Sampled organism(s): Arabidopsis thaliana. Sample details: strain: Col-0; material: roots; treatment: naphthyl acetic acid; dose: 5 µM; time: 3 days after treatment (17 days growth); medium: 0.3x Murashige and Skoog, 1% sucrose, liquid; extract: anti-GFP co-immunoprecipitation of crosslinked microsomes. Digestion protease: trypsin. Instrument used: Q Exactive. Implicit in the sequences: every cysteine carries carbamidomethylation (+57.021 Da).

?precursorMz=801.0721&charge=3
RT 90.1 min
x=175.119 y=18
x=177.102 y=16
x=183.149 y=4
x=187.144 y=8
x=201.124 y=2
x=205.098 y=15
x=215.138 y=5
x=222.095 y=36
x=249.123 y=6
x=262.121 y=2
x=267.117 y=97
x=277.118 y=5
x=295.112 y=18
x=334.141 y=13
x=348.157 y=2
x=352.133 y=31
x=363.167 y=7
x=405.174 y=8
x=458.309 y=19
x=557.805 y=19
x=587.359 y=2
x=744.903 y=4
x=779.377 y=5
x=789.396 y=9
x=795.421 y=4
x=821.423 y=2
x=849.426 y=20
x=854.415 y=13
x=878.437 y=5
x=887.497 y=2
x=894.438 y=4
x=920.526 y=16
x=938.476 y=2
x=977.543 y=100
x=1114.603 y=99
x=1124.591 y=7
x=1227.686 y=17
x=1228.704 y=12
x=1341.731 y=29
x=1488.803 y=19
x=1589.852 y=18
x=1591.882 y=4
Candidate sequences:
1. MYGFEALTFNIHGGYLEAIVR - almost certain, 99%
PTMs: none
Cleavages seen: 12 of 20
Order not fixed by the main ion series: M1-Y2, F4-E5, A6-L7, G14-E17, A18-V20
Interpreted peaks: 977.543 is y9, 1114.603 is y10, 267.117 is a2, 352.133 is b3, 1341.731 is y12, 557.805 is y10++, 458.309 is y4, 1488.803 is y13, 175.119 is y1, 295.112 is b2, 1589.852 is y14, 1227.686 is y11, 920.526 is y8, 177.102 is int(GF-CO), 205.098 is int(GF), 334.141 is int(GFE), 187.144 is int(LT-CO), 405.174 is int(GFEA), 363.167 is int(TFN), 249.123 is int(TF), 277.118 is int(FE), 215.138 is int(LT), 795.421 is y14++, 744.903 is y13++, 348.157 is int(FEA), 262.121 is int(FN), 887.497 is y16++